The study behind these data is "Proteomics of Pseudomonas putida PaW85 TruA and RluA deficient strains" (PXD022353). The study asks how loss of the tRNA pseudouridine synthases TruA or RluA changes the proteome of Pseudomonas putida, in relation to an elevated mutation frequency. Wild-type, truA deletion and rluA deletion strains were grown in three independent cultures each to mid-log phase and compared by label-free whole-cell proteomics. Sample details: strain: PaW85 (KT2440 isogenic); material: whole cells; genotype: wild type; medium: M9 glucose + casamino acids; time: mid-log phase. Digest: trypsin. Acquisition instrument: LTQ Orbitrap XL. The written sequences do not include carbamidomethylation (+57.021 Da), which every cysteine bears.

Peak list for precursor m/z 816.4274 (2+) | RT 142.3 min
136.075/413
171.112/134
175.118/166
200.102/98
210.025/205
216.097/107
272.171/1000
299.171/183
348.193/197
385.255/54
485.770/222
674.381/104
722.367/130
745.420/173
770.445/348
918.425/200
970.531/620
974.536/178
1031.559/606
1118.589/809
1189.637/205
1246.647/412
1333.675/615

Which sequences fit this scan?
1. VAQSGASGGFGSIQIPR [99%]

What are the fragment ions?
171.112: b(2), 175.118: y(1), 200.102: AQ internal, 216.097: QS internal, 272.171: y(2), 299.171: b(3), 385.255: y(3), 722.367: y(15)-18^2, 770.445: y(7), 974.536: y(9), 1031.559: y(10), 1118.589: y(11), 1189.637: y(12), 1246.647: y(13), 1333.675: y(14)

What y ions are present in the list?
y1, y2, y3, y7, y9, y10, y11, y12, y13 and y14.